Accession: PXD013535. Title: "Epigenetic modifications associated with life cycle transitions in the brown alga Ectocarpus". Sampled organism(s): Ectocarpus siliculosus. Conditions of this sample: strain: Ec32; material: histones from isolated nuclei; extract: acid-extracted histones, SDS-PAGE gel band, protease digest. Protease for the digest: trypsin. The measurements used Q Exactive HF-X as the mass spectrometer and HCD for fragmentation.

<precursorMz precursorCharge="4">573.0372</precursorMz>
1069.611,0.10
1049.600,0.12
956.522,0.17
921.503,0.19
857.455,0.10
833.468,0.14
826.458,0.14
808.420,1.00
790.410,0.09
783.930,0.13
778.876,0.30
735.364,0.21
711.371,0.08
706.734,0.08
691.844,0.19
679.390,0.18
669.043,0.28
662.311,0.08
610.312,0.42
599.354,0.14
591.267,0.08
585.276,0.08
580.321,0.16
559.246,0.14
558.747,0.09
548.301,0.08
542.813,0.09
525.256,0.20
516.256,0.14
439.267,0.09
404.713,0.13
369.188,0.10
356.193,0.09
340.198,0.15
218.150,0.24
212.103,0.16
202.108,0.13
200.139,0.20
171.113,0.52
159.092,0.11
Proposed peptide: NIQYTISSYAVQARPSGDRY (good)
Modified residues: none; Molecular formula: C100H153N29O33; Bonds covered: 6 of 19; Organism: Ectocarpus siliculosus; Measured neutral mass: 2288.120 Da; Stretches of unproven order: N1-Q3, Y4-I6, A10-V11, Q12-Y20
Ions assigned:
610.312  y11^2
778.876  y14^2
735.364  y13^2
525.256  y9^2
200.139  a2
691.844  y12^2
516.256  y9-H2O^2
356.193  b3
Looks chimeric with: AVLPNKVFEAAVKIPYSKDAK, charge 4, m/z 572.83; its peaks: b2 171.113, y2 218.150, y5 548.301, y6 711.371, y7 808.420, y8 921.503, y9 1049.600